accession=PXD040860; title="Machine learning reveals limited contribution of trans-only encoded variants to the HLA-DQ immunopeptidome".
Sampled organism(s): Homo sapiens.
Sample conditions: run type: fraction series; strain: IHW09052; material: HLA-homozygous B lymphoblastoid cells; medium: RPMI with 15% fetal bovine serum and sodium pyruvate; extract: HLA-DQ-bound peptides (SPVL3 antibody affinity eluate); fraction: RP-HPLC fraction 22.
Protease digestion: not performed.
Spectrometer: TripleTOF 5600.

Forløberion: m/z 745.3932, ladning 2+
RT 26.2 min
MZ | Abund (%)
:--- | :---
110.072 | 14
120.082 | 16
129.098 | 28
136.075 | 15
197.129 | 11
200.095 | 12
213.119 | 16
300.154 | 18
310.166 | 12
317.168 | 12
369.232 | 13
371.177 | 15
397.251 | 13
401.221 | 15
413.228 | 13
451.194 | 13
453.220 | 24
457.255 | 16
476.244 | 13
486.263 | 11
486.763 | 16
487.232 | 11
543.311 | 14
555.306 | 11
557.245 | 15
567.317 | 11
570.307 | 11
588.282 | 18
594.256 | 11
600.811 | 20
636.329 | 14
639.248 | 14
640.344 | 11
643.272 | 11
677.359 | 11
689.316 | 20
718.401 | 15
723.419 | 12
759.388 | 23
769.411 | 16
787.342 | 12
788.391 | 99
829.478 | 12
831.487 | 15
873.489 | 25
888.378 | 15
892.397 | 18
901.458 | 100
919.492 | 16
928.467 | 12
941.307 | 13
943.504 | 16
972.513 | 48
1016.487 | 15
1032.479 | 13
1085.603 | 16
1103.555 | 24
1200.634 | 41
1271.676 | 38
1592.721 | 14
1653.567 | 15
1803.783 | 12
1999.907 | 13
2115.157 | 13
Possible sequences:
1. RSTQDTVIALDALS - 99%
Elemental formula: C62H108N18O24
Peak assignments:
m/z 486.763: b9^2
m/z 543.311: b10^2
m/z 588.282: b5
m/z 600.811: b11^2
m/z 636.329: b12^2
m/z 689.316: b6
m/z 788.391: b7
m/z 873.489: a8
m/z 901.458: b8
m/z 972.513: b9
m/z 1085.603: b10
m/z 1200.634: b11
m/z 1271.676: b12